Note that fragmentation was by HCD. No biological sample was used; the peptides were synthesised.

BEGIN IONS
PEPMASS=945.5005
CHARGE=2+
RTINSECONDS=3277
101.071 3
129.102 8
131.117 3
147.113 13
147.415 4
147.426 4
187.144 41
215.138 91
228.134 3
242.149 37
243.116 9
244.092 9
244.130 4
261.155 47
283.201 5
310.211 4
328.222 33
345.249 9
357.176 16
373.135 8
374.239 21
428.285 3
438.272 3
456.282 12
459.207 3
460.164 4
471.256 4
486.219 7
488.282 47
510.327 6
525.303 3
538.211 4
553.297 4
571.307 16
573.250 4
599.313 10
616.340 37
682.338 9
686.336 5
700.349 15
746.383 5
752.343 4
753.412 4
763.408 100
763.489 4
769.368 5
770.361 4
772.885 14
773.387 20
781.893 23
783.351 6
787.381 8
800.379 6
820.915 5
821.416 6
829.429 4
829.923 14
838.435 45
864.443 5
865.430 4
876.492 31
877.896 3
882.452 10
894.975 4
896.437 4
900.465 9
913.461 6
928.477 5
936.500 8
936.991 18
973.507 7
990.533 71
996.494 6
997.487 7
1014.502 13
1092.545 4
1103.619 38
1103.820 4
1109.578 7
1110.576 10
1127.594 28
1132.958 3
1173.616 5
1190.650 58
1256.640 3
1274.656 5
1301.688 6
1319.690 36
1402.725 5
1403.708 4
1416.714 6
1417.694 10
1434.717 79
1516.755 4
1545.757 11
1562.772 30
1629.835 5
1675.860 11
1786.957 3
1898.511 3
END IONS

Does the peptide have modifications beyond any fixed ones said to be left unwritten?
No, there is none to report.

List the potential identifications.
TLLQDESLNIFQNLNK
Posterior probability: 0.99
Alternative assignments: none in contention

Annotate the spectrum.
immonium Q	101.071
y1-H2O	129.102
y1	147.113
a2	187.144
b2	215.138
internal-LN	228.134
internal-LQ	242.149
internal-QD	244.092
y2-NH3	244.130
y2	261.155
b3-H2O	310.211
b3	328.222
internal-LQD	357.176
internal-QDE	373.135
y3	374.239
a4	428.285
b4-H2O	438.272
b4	456.282
internal-QDES	460.164
y4-NH3	471.256
internal-LQDE	486.219
y4	488.282
b5-H2O	553.297
b5	571.307
y5-NH3	599.313
y5	616.340
b6-H2O	682.338
b6	700.349
y6-NH3	746.383
y6	763.408
b7-H2O	769.368
b7-NH3	770.361
y13-H2O 2+	772.885
y13-H2O 2+ M+1	773.387
y13 2+	781.893
b7	787.381
y14-H2O 2+	829.429
y14-NH3 2+	829.923
y14 2+	838.435
y7	876.492
b8-H2O	882.452
y15 2+	894.975
b8	900.465
prec-H2O 2+	936.500
prec-NH3 2+	936.991
y8-NH3	973.507
y8	990.533
b9-H2O	996.494
b9-NH3	997.487
b9	1014.502
y9	1103.619
b10-H2O	1109.578
b10	1127.594
y10-NH3	1173.616
y10	1190.650
b11-H2O	1256.640
b11	1274.656
y11-H2O	1301.688
y11	1319.690
b12	1402.725
y12-H2O	1416.714
y12-NH3	1417.694
y12	1434.717
b13	1516.755
y13-NH3	1545.757
y13	1562.772
b14	1629.835
y14	1675.860

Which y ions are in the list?
y1, y2, y3, y4, y5, y6, y7, y8, y9, y10, y11, y12, y13, y14 and y15.

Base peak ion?
m/z 763.408: y6, the last 6 residues (FQNLNK), charge 1+.

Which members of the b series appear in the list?
b2, b3, b4, b5, b6, b7, b8, b9, b10, b11, b12, b13 and b14.

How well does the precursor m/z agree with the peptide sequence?
theoretical_mz=945.5020; error=-1.6 ppm.